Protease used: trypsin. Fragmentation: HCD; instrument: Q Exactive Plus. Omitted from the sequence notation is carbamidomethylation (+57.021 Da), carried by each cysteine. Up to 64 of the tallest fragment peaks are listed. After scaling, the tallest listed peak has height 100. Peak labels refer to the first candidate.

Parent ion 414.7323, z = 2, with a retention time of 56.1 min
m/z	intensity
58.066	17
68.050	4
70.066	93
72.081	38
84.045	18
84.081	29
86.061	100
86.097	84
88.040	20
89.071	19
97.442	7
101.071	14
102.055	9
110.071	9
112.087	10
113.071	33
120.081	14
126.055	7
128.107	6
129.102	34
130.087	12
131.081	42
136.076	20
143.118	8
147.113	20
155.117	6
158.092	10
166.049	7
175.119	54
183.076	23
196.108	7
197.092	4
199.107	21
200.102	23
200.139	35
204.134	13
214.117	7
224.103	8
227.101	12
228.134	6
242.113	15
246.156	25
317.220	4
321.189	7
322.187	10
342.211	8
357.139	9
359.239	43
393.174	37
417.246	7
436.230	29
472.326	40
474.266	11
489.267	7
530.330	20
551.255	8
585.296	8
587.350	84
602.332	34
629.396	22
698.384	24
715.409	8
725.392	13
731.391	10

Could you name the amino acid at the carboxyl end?
R = arginine.

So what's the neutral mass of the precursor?
Take the m/z, subtract 1.00728, multiply what remains by 2, and you get 827.450 Da.

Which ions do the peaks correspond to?
175.119 = y_1; 246.156 = y_2; 359.239 = y_3; 472.326 = y_4; 587.350 = y_5; 715.409 = y_6; 242.113 = b_2; 357.139 = b_3; 158.092 = y_1-NH3; 342.211 = y_3-NH3; 698.384 = y_6-NH3; 224.103 = b_2-H2O; 86.061 = a_1; 214.117 = a_2; 84.045 = imm(Q-NH3); 86.097 = imm(L/I); 88.040 = imm(D); 101.071 = imm(Q); 112.087 = imm(R-NH3)

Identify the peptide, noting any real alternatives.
{"[Acetyl]-AQDILAR": 0.90}

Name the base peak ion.
That's a_1 at m/z 86.061, in other words the first residue (A), charge 1+, minus CO.

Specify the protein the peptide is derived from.
Sodium/potassium-transporting ATPase subunit alpha-2 (Atp1a2, Q6PIE5), residues 66 to 72.